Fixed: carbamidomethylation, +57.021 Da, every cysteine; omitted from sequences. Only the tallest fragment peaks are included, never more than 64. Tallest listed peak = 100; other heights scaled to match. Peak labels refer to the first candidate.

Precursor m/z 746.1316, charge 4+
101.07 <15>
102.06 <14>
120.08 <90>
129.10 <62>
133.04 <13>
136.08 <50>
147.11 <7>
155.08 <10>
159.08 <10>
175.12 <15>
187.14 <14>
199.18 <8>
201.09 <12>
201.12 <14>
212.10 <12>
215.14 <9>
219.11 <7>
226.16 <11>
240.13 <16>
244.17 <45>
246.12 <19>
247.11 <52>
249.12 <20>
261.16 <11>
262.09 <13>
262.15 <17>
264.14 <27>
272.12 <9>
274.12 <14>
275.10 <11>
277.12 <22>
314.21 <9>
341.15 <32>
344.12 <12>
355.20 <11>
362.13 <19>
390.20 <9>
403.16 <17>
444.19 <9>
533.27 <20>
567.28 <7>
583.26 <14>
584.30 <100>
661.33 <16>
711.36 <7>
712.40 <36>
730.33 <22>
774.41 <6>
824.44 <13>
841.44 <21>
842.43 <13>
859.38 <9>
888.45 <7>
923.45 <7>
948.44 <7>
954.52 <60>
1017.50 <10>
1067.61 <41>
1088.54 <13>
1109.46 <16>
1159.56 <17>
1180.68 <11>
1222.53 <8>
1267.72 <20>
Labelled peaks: 147.11 is y1 +K, 244.17 is y2 +P, 584.30 is y5 +PNE, 712.40 is y6 +K, 841.44 is y7 +E, 954.52 is y8 +I, 1067.61 is y9 +I, 1180.68 is y10 +L, 1267.72 is y11 +S, 129.10 is y1-H2O, 226.16 is y2-H2O, 355.20 is y3-H2O, 567.28 is y5-NH3, 274.12 is b2-H2O, 275.10 is b2-NH3, 362.13 is b3-NH3, 1109.46 is b10-NH3, 1222.53 is b11-NH3, 101.07 is a1, 264.14 is a2, 159.08 is internal-SA, 187.14 is internal-IT-CO, 201.12 is internal-LS, 212.10 is internal-PN, 215.14 is internal-IT, 262.09 is internal-TC, 314.21 is internal-LSL, 341.15 is internal-PNE, 102.06 is imm. E, 120.08 is imm. F, 133.04 is imm. C(cam), 136.08 is imm. Y
Putative IDs:
#1 QYSAGNFDKDITCTLSLIIEKPNEPK (90%)
Modified residues: only the fixed ones
Formula: C131H209N33O44S
Monoisotopic mass: 2980.4852 Da
Cleavages seen: 9 of 25
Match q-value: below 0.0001
Measured neutral mass: 2980.497 Da

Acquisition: Conditions of this sample: material: cell pellet. Protein cleavage by trypsin. The data come from Q Exactive.